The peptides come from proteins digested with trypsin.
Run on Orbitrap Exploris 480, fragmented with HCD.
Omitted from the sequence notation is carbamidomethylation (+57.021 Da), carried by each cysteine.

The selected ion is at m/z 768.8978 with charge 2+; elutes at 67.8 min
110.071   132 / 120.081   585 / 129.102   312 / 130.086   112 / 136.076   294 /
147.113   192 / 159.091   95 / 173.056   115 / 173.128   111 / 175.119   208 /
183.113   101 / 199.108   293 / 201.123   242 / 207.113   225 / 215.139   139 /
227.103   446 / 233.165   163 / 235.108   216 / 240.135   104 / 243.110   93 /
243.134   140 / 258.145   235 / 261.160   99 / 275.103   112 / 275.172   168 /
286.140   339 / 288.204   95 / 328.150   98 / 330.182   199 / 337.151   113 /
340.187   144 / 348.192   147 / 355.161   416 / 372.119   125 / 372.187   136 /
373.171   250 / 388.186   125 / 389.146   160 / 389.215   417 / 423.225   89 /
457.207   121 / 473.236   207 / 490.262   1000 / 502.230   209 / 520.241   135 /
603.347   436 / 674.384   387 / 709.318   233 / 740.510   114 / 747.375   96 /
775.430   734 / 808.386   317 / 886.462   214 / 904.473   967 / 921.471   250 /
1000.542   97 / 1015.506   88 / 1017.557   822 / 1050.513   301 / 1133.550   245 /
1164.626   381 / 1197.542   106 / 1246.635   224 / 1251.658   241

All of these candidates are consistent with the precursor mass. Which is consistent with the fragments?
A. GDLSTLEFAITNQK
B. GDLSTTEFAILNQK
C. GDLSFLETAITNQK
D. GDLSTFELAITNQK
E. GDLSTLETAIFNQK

C, i.e. GDLSFLETAITNQK. The number of matched b and y ions is 11 for A, 8 for B, 15 for C, 11 for D and 8 for E.

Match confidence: firm
Peak identities:
* 490.262 = y4
* 904.473 = y8
* 1017.557 = y9
* 775.430 = y7
* 120.081 = imm F
* 603.347 = y5
* 389.215 = y3
* 355.161 = b4-H2O
* 674.384 = y6
* 1164.626 = y10
* 286.140 = b3
* 129.102 = y1-H2O
* 373.171 = b4
* 201.123 = int. LS
* 1251.658 = y11
* 258.145 = a3
* 207.113 = int. SF-CO
* 235.108 = int. SF
* 886.462 = y8-H2O
* 502.230 = b5-H2O
* 473.236 = y4-NH3
* 330.182 = int. LSF-H2O
* 147.113 = y1
* 275.172 = y2
* 233.165 = int. FL-CO
* 348.192 = int. LSF
* 243.134 = int. LE
* 215.139 = int. IT
* 372.187 = y3-NH3
* 520.241 = b5
* 173.056 = b2
* 130.086 = y1-NH3
* 173.128 = int. LS-CO
* 183.113 = int. LS-H2O
* 261.160 = int. FL
* 243.110 = int. NQ